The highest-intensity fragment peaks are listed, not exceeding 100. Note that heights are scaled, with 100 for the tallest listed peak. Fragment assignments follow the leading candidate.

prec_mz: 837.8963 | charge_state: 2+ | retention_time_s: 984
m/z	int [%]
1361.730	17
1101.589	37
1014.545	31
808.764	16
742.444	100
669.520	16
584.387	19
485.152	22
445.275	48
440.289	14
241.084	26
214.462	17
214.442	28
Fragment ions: 445.275 y4, 742.444 y6, 1014.545 y9, 1101.589 y10, 241.084 b2-H2O, 485.152 b4-H2O
Hits:
* EEEDASGSQPK(lac)GLQK: low, 40%
Neutral mass: 1673.778 Da

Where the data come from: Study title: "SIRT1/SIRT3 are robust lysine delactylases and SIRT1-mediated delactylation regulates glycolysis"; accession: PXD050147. Sample origin: Homo sapiens. Recorded for this sample: strain: HepG2; material: cells; health: hepatoblastoma; genotype: wild type; extract: lysine lactylation peptide enrichment (pan anti-Kla). For digestion, trypsin was used. Mass spectrometer: Q Exactive HF. Fragmentation method: HCD.